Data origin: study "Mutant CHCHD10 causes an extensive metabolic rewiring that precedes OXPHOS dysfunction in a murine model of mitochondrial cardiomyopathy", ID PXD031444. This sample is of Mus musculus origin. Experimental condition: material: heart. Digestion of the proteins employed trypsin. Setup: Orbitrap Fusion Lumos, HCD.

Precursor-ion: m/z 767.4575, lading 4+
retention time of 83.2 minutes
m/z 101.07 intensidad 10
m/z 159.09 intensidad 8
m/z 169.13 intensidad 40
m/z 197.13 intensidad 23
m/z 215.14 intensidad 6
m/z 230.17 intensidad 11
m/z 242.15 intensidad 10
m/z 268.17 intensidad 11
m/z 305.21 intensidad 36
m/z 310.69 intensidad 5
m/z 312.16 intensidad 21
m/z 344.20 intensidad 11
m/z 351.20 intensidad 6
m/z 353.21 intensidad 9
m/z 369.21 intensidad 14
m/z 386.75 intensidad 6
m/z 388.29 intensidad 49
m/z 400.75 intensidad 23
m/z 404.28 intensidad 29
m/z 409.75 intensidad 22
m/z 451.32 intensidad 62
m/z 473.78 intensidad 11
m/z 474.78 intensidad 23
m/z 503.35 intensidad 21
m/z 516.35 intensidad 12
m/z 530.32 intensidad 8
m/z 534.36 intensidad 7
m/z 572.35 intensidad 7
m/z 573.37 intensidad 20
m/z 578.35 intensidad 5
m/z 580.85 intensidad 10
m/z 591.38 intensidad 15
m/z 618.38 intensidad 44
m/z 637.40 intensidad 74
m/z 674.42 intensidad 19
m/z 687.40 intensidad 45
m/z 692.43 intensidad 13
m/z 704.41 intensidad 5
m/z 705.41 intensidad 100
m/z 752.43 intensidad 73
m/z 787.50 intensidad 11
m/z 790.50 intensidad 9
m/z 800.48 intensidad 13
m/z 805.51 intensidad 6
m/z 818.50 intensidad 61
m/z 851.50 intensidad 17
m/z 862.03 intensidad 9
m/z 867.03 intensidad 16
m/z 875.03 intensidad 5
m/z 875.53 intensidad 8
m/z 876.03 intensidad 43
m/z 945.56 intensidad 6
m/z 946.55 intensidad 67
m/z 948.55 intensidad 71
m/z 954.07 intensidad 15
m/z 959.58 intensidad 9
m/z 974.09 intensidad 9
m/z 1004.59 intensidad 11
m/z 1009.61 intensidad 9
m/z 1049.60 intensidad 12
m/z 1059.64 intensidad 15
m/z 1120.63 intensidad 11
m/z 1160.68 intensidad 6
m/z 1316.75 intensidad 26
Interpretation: (+304.21)-VVDSLQLTGTK(+304.21)PVATPVDWK(+304.21) (prob. 99%)
Precursor mass error: +2.0 ppm; Matched intensity: 83%; Cleavages seen: 17 of 19; Organism: Mus musculus; Measured neutral mass: 3065.801 Da
Identified fragments: 705.41 (b4), 637.40 (y2), 752.43 (y3), 948.55 (y5), 946.55 (b6), 451.32 (y1), 818.50 (b5), 687.40 (b4-H2O), 618.38 (b3), 876.03 (b11²⁺), 169.13 (int(PV-CO)), 305.21 (cleaved tag), 404.28 (b1), 1316.75 (y9), 474.78 (y5²⁺), 197.13 (int(PV)), 503.35 (b2), 312.16 (int(PVD)), 573.37 (int(GTK(+304.21)-H2O)), 851.50 (y4), 867.03 (b11-H2O²⁺), 954.07 (y12²⁺), 591.38 (int(GTK(+304.21))), 1059.64 (b7), 369.21 (int(PVAT)), 800.48 (b5-H2O), 692.43 (int(TGTK(+304.21))), 516.35 (int(TK(+304.21)-H2O)), 1049.60 (y6), 1004.59 (y13²⁺), 1120.63 (y7), 268.17 (int(PVA)), 101.07 (imm. Q), 242.15 (int(LQ)), 790.50 (a5), 974.09 (b13²⁺), 1009.61 (b14²⁺), 875.53 (y10²⁺ isotope), 159.09 (imm. W), 534.36 (int(TK(+304.21))), 945.56 (y12-NH3²⁺), 215.14 (int(LT)), 1160.68 (b8), 310.69 (y2-NH3²⁺), 875.03 (y10²⁺)